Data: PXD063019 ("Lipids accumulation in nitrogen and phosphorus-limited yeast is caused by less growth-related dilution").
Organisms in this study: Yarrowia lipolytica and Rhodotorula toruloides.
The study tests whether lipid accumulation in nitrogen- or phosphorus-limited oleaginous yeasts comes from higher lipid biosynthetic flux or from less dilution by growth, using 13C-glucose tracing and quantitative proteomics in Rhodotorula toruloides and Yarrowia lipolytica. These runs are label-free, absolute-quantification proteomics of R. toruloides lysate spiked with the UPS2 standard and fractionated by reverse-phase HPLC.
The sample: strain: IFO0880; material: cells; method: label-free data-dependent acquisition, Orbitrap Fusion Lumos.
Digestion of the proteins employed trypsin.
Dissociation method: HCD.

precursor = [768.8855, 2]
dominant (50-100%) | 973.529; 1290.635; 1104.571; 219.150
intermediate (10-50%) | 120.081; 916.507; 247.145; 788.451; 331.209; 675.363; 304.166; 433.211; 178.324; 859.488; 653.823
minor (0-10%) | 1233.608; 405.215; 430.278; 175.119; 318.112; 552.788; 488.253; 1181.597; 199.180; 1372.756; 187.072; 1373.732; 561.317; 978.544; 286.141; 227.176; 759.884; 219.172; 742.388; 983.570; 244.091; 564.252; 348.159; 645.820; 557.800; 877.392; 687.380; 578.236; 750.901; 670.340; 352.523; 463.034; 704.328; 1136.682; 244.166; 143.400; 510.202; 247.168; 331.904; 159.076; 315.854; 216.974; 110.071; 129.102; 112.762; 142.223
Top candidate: FVGEMGGALNMVGVR
Match probability: 0.99
Modified residues: none
Chemical formula: C66H109N19O19S2
Precursor mass error: -1.6 ppm
Share of listed intensity explained: 79%
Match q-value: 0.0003
Residues the ladder does not order: F1-V2, G13-V14
Interpreted peaks:
immonium F 120.081
internal GE-CO 159.076
y1 175.119
internal GE 187.072
a2 219.150
b2 247.145
internal VGE 286.141
b3 304.166
internal GEM 318.112
y3 331.209
a4 405.215
y4 430.278
b4 433.211
y11++ 552.788
y5 561.317
b5 564.252
y13++ 645.820
y6 675.363
prec-H2O++ 759.884
y7 788.451
y8 859.488
y9 916.507
y10 973.529
y11 1104.571
y12 1233.608
y13 1290.635